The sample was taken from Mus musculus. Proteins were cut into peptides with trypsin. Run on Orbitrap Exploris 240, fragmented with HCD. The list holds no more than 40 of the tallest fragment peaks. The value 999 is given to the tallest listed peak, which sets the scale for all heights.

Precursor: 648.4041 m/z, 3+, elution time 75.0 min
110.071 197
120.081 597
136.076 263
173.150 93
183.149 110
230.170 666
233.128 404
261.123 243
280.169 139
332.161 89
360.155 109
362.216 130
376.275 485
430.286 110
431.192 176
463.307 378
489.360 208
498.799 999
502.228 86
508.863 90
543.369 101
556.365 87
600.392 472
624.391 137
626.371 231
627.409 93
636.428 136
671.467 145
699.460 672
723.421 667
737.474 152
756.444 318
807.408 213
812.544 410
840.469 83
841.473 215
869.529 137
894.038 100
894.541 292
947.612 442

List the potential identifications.
(+229.16)-FFK(+229.16)DPLTFLK(+229.16)
P(correct): 0.99

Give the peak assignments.
120.081: immonium F, 230.170: tag ion, 376.275: y1+, 489.360: y2+, 498.799: b4++, 636.428: y3+, 737.474: y4+, 947.612: y6+

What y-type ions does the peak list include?
y1, y2, y3, y4 and y6.